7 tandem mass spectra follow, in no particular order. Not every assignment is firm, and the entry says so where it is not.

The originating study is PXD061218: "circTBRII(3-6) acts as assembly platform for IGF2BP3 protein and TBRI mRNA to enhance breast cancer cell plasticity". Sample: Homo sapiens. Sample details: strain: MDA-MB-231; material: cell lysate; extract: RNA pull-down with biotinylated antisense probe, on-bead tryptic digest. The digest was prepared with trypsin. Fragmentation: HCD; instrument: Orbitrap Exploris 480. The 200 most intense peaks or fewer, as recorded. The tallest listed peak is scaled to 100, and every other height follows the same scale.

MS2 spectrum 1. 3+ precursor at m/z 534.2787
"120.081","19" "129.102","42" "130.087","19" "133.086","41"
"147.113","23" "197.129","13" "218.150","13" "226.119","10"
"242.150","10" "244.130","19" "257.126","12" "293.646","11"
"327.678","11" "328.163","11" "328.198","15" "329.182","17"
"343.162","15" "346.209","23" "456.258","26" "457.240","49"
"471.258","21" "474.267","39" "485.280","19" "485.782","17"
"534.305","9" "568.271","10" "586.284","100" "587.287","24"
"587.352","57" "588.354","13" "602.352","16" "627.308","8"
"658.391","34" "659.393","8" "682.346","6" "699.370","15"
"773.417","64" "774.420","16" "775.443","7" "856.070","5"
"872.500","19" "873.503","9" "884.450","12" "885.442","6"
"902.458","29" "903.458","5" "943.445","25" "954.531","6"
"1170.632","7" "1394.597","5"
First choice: N[Deamidated]KLNDLEDALQQAK
ID confidence: favoured
Close rivals: NKLN[Deamidated]DLEDALQQAK (outside chance)
Protein's organism: Homo sapiens | Neutral mass: 1599.814 Da
Peaks accounted for (first sequence):
| m/z | ion |
|---|---|
| 129.102 | y1-18 |
| 130.087 | y1-17 |
| 147.113 | y1 |
| 218.150 | y2 |
| 226.119 | b2-18 |
| 242.150 | int. LQ |
| 244.130 | b2 |
| 257.126 | int. QQ |
| 293.646 | b5^2+ |
| 328.163 | int. QQA |
| 328.198 | y3-18 |
| 329.182 | y3-17 |
| 343.162 | int. LND |
| 346.209 | y3 |
| 456.258 | y4-18 |
| 457.240 | y4-17 |
| 471.258 | b4 |
| 474.267 | y4 |
| 568.271 | b5-18 |
| 586.284 | b5 |
| 587.287 | b5 13C |
| 587.352 | y5 |
| 588.354 | y5 13C |
| 658.391 | y6 |
| 659.393 | y6 13C |
| 682.346 | b6-17 |
| 699.370 | b6 |
| 773.417 | y7 |
| 774.420 | y7 13C |
| 884.450 | y8-18 |
| 902.458 | y8 |
| 903.458 | y8 13C |
| 943.445 | b8 |

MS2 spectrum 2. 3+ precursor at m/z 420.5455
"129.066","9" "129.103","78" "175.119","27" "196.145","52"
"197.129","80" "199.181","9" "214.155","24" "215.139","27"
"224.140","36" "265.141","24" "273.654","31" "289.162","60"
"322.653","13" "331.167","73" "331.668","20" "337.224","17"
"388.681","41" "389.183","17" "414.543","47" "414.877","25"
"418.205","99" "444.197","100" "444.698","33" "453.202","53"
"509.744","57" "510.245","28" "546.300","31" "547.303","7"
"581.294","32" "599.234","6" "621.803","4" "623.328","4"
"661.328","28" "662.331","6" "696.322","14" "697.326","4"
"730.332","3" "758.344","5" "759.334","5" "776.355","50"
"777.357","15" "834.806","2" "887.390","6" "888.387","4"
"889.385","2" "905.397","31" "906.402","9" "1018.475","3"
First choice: QLLEDDKENR
ID confidence: secure
Chemical formula: C51H86N16O21 | Monoisotopic mass: 1258.6153 Da | Protein's organism: Homo sapiens | Neutral mass: 1258.615 Da | Termini: one end was not made by the enzyme
Peaks accounted for:
| m/z | ion |
|---|---|
| 175.119 | y1 |
| 214.155 | a2 |
| 224.140 | b2-18 |
| 265.141 | y4-17^2+ |
| 273.654 | y4^2+ |
| 289.162 | y2 |
| 322.653 | y5-17^2+ |
| 331.167 | y5^2+ |
| 331.668 | y5^2+ 13C |
| 337.224 | b3-18 |
| 388.681 | y6^2+ |
| 389.183 | y6^2+ 13C |
| 414.543 | precursor-18^3+ |
| 414.877 | precursor-18^3+ 13C |
| 418.205 | y3 |
| 444.197 | y7-18^2+ |
| 444.698 | y7-18^2+ 13C |
| 453.202 | y7^2+ |
| 509.744 | y8^2+ |
| 510.245 | y8^2+ 13C |
| 546.300 | y4 |
| 547.303 | y4 13C |
| 581.294 | b5-18 |
| 661.328 | y5 |
| 662.331 | y5 13C |
| 696.322 | b6-18 |
| 697.326 | b6-18 13C |
| 758.344 | y6-18 |
| 759.334 | y6-17 |
| 776.355 | y6 |
| 777.357 | y6 13C |
| 887.390 | y7-18 |
| 888.387 | y7-18 13C |
| 889.385 | y7-18 13C2 |
| 905.397 | y7 |
| 906.402 | y7 13C |
| 1018.475 | y8 |

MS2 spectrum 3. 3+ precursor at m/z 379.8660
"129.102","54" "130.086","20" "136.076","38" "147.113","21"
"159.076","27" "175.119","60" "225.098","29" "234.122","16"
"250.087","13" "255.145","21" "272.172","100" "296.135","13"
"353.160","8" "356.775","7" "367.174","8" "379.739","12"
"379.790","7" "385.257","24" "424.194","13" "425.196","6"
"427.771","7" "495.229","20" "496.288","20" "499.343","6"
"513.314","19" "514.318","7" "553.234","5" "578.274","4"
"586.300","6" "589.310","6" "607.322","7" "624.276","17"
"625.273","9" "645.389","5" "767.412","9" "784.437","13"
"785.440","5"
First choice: GASHAAEQLPR as its M+1 isotope
ID confidence: secure
Chemical formula: C47H77N17O16 | Monoisotopic mass: 1135.5734 Da | Protein's organism: Homo sapiens | Neutral mass: 1136.576 Da (M+1 peak)
Peaks accounted for:
| m/z | ion |
|---|---|
| 159.076 | int. AS |
| 175.119 | y1 |
| 225.098 | int. SH |
| 255.145 | y2-17 |
| 272.172 | y2 |
| 296.135 | int. ASH |
| 353.160 | b4 |
| 367.174 | int. ASHA |
| 385.257 | y3 |
| 424.194 | b5 |
| 425.196 | b5 13C |
| 495.229 | b6 |
| 496.288 | y4-17 |
| 513.314 | y4 |
| 514.318 | y4 13C |
| 624.276 | b7 |
| 767.412 | y7-17 |
| 784.437 | y7 |
| 785.440 | y7 13C |

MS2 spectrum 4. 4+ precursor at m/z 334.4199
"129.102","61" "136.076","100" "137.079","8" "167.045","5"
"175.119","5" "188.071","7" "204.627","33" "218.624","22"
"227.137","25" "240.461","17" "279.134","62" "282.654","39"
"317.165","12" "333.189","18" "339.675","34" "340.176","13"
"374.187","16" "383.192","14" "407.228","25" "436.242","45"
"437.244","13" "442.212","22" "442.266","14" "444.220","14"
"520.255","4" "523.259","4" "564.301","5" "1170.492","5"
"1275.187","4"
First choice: R[Dimethyl]GGHQNSYKPY
ID confidence: probable
Chemical formula: C59H87N19O17 | Monoisotopic mass: 1333.6527 Da | Protein's organism: Homo sapiens | Neutral mass: 1333.650 Da
Peaks accounted for:
| m/z | ion |
|---|---|
| 136.076 | imm. Y |
| 137.079 | imm. Y 13C |
| 218.624 | b4^2+ |
| 279.134 | y2 |
| 282.654 | b5^2+ |
| 339.675 | b6^2+ |
| 340.176 | b6^2+ 13C |
| 374.187 | b7-18^2+ |
| 383.192 | b7^2+ |
| 407.228 | y3 |
| 436.242 | b4 |
| 437.244 | b4 13C |
| 520.255 | b9-17^2+ |
| 564.301 | b5 |

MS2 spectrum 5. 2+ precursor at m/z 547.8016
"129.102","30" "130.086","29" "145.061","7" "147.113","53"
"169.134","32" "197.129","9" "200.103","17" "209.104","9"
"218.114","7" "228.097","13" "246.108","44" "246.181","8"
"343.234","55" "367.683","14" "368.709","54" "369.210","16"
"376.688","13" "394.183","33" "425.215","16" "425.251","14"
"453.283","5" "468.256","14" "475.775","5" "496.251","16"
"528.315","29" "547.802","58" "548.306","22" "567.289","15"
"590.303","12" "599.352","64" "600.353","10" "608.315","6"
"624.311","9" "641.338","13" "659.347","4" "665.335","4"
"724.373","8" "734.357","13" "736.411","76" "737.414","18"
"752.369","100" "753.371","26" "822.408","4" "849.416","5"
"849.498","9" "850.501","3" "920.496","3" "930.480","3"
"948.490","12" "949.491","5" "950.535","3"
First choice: SGTIHAGQPVK
ID confidence: secure
Chemical formula: C47H79N15O15 | Monoisotopic mass: 1093.5880 Da | Protein's organism: Homo sapiens | Neutral mass: 1093.589 Da | Termini: one end was not made by the enzyme
Peaks accounted for:
| m/z | ion |
|---|---|
| 129.102 | y1-18 |
| 130.086 | y1-17 |
| 145.061 | b2 |
| 147.113 | y1 |
| 169.134 | int. PV-28 |
| 197.129 | int. PV |
| 209.104 | int. HA |
| 218.114 | a3 |
| 228.097 | b3-18 |
| 246.108 | b3 |
| 246.181 | y2 |
| 343.234 | y3 |
| 367.683 | b8-18^2+ |
| 368.709 | y7^2+ |
| 369.210 | y7^2+ 13C |
| 376.688 | b8^2+ |
| 394.183 | int. HAGQ |
| 425.215 | b9^2+ |
| 425.251 | y8^2+ |
| 453.283 | y4-18 |
| 468.256 | a5 |
| 475.775 | y9^2+ |
| 496.251 | b5 |
| 528.315 | y5 |
| 547.802 | precursor^2+ |
| 548.306 | precursor^2+ 13C |
| 567.289 | b6 |
| 599.352 | y6 |
| 600.353 | y6 13C |
| 624.311 | b7 |
| 724.373 | a8 |
| 734.357 | b8-18 |
| 736.411 | y7 |
| 737.414 | y7 13C |
| 752.369 | b8 |
| 753.371 | b8 13C |
| 849.416 | b9 |
| 849.498 | y8 |
| 850.501 | y8 13C |
| 920.496 | a10 |
| 930.480 | b10-18 |
| 948.490 | b10 |
| 949.491 | b10 13C |
| 950.535 | y9 |

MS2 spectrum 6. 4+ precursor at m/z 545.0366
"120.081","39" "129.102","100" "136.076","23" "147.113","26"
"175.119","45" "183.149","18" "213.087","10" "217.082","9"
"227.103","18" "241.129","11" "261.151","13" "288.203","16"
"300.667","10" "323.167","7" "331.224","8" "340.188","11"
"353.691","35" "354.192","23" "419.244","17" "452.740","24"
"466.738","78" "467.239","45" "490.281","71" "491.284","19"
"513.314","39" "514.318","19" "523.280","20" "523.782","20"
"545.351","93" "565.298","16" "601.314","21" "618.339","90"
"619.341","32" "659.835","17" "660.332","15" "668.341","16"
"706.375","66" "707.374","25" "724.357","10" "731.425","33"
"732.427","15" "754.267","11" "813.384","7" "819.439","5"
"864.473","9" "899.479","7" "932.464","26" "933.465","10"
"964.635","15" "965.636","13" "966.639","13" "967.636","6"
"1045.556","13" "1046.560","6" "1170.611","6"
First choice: [Formyl]-KIHNANPELTDGQIQAMLR
ID confidence: outside chance
Neutral mass: 2176.117 Da
Peaks accounted for:
| m/z | ion |
|---|---|
| 129.102 | a1 |
| 175.119 | y1 |
| 217.082 | int. TD |
| 227.103 | int. PE |
| 261.151 | b4^2+ |
| 288.203 | y2 |
| 340.188 | int. PEL |
| 353.691 | b6^2+ |
| 354.192 | b6^2+ 13C |
| 419.244 | y3 |
| 466.738 | b8^2+ |
| 467.239 | b8^2+ 13C |
| 490.281 | y4 |
| 491.284 | y4 13C |
| 523.280 | b9^2+ |
| 523.782 | b9^2+ 13C |
| 565.298 | b10-17^2+ |
| 601.314 | y5-17 |
| 618.339 | y5 |
| 619.341 | y5 13C |
| 659.835 | b12^2+ |
| 660.332 | b12^2+ 13C |
| 668.341 | b18^3+ |
| 706.375 | b6 |
| 707.374 | b6 13C |
| 731.425 | y6 |
| 732.427 | y6 13C |
| 899.479 | y8-17 |
| 932.464 | b8 |
| 933.465 | b8 13C |
| 1045.556 | b9 |
| 1046.560 | b9 13C |

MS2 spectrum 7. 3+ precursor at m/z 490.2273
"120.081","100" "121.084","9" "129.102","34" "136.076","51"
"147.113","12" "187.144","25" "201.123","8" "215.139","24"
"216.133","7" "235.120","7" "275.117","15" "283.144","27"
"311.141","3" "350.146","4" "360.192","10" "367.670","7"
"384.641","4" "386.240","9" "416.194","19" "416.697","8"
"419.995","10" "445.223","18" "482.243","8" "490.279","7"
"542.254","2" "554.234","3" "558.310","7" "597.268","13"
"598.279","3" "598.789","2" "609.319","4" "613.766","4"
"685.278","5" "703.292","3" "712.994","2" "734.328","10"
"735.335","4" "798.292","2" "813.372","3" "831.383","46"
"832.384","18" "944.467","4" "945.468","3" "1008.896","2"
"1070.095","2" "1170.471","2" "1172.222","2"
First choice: unknown
Neutral mass: 1467.660 Da